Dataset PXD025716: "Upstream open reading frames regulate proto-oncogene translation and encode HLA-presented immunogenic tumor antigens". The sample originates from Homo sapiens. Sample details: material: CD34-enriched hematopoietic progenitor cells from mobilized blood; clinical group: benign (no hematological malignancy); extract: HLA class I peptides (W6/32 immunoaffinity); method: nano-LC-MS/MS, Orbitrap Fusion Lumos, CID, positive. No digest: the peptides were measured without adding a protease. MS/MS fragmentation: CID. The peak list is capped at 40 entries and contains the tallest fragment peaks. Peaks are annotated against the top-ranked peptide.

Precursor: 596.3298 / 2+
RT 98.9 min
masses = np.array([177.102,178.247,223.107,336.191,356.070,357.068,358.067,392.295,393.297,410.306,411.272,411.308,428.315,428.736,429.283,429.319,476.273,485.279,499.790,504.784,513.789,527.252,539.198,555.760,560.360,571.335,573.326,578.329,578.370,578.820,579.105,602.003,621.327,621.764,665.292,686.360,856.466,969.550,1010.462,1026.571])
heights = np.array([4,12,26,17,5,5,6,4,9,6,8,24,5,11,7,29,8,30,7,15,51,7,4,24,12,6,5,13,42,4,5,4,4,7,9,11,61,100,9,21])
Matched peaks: 223.107 is y2 +GF, 336.191 is y3 +L, 621.327 is y6 +DGL, 571.335 is b5, 686.360 is b6 +D, 856.466 is b8 +GL, 428.736 is b8 2+, 969.550 is b9 +L, 485.279 is b9 2+, 1026.571 is b10 +G, 513.789 is b10 2+, 476.273 is b9-H2O 2+, 504.784 is b10-H2O 2+
Proposed peptides:
  RLGPFDGLLGF, 99%
Modifications: none
Theoretical neutral mass: 1190.6448 Da
Error: +0.2 ppm
Share of listed intensity explained: 57%
Bonds covered: 5 of 10
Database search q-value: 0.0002
Precursor neutral mass: 1190.645 Da
Order not shown by the fragments: R1-F5, G7-L8